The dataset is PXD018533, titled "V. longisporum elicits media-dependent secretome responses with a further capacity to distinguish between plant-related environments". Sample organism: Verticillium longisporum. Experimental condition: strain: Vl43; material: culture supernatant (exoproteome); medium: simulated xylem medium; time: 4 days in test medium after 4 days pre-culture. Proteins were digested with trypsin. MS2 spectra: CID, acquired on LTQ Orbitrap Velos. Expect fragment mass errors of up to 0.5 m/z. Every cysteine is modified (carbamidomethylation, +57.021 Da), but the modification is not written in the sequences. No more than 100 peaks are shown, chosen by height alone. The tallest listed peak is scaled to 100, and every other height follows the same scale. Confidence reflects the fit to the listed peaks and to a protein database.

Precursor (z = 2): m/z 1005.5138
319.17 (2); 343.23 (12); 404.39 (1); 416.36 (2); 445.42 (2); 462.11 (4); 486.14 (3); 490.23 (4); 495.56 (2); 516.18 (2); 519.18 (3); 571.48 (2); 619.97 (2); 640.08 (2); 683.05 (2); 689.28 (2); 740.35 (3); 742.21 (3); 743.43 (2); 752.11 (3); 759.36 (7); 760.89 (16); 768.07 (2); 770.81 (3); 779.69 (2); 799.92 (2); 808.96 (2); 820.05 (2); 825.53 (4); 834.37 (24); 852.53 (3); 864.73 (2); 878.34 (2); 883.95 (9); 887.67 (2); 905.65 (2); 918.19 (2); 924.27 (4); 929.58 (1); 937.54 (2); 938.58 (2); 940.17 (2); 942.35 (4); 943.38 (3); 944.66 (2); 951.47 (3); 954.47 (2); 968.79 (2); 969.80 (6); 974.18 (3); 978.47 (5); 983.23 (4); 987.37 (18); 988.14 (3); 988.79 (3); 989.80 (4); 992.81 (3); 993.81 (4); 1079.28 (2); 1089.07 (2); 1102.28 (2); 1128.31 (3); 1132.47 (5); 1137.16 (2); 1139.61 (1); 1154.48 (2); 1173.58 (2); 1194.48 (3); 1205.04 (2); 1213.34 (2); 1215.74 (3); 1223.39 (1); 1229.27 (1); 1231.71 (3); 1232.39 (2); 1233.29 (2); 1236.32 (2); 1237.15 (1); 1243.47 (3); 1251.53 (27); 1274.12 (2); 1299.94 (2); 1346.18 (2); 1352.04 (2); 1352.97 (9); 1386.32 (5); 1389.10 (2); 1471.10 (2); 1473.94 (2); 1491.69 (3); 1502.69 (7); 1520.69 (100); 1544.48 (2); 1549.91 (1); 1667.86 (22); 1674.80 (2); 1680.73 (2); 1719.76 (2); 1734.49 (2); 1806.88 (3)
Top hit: NEVFPATPFEVIFSLDGK
Chance of being right: 99%
Precursor mass error: -0.8 ppm
Intensity explained: 56%
Cleavages seen: 11 of 17
Neutral mass: 2009.013 Da
Residues whose order the peaks leave open: N1-E2, P5-A6, F9-E10, I12-F13, S14-L15, G17-K18
What each peak is:
1520.69: y14
1251.53: y11
834.37: y15(2+)
1667.86: y15
760.89: y14(2+)
343.23: b3
883.95: y16(2+)
1352.97: y12
759.36: b7
1502.69: y14-18
1132.47: b10
490.23: b4
462.11: a4
1491.69: b13
1231.71: b11
742.21: b7-17
1806.88: b16
519.18: y5
1154.48: y10
319.17: y3